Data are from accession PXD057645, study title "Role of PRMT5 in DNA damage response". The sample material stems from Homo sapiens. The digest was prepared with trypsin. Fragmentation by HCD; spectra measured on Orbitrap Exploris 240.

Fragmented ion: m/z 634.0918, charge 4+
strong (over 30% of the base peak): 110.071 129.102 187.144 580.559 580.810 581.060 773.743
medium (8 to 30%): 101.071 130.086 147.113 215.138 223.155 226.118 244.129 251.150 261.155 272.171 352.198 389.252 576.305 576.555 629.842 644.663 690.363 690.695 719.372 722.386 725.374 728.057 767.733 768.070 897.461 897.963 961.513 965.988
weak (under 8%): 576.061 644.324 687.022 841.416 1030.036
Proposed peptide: TIHLSSIRPPRLEGENTQDKNK
Certainty: good
Alternative assignments: nothing close
Calculated monoisotopic mass: 2532.3408 Da; Precursor error: -1.1 ppm; Bonds covered: 6 of 21; Protein match: Staphylococcal nuclease domain-containing protein 1 (SND1, Q7KZF4); Location: 367-388; Organism: Homo sapiens; Observed mass: 2532.338 Da
Identified fragments: 101.071 -> immonium Q, 110.071 -> immonium H, 129.102 -> y1-H2O, 130.086 -> y1-NH3, 147.113 -> y1, 187.144 -> a2, 215.138 -> b2, 244.129 -> y2-NH3, 261.155 -> y2, 352.198 -> b3, 389.252 -> y3, 580.559 -> y20(4+), 580.810 -> y20(4+) isotope, 581.060 -> y20(4+) 2nd isotope, 629.842 -> precursor-NH3(4+), 690.363 -> y18(3+), 690.695 -> y18(3+) isotope, 728.057 -> y19(3+), 773.743 -> y20(3+)